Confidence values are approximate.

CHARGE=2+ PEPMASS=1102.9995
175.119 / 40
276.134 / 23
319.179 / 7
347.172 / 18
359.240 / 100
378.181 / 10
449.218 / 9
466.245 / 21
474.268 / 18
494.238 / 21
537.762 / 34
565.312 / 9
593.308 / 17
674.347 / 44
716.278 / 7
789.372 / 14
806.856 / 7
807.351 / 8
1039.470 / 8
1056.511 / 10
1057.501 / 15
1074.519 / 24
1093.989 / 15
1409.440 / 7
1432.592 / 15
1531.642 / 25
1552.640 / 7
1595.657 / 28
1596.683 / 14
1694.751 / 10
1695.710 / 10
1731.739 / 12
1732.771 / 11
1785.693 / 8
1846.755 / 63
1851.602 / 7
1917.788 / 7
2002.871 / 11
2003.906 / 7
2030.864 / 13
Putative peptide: AGFAFVYMEDERDAEDAIR, probability 99%
Molecular formula: C96H141N25O33S
Calculated mass: 2203.9844 Da
Precursor error: +0.0 ppm
Intensity explained: 84%
Order not shown by the fragments: A1-F3, Y7-D10, E11-R12, A14-E15
Peak annotations:
  175.119 y1
  276.134 b3
  319.179 a4
  347.172 b4
  359.240 y3
  466.245 a5
  474.268 y4
  494.238 b5
  537.762 y9^2
  565.312 a6
  593.308 b6
  674.347 y6
  789.372 y7
  806.856 y13^2
  807.351 y13^2 isotope
  1056.511 y9-H2O
  1057.501 y9-NH3
  1074.519 y9
  1093.989 parent-H2O^2
  1432.592 y12-NH3
  1531.642 b13
  1595.657 y13-NH3
  1731.739 b15
  1846.755 b16
  1917.788 b17
  2002.871 a18
  2030.864 b18

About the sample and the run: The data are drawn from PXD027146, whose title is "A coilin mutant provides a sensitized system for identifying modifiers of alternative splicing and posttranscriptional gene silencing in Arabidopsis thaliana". Sample origin: Arabidopsis thaliana. Conditions of this sample: strain: Col-0; material: seedlings; time: 2 weeks old. The proteins had been digested by trypsin. Instrument: Q Exactive, HCD.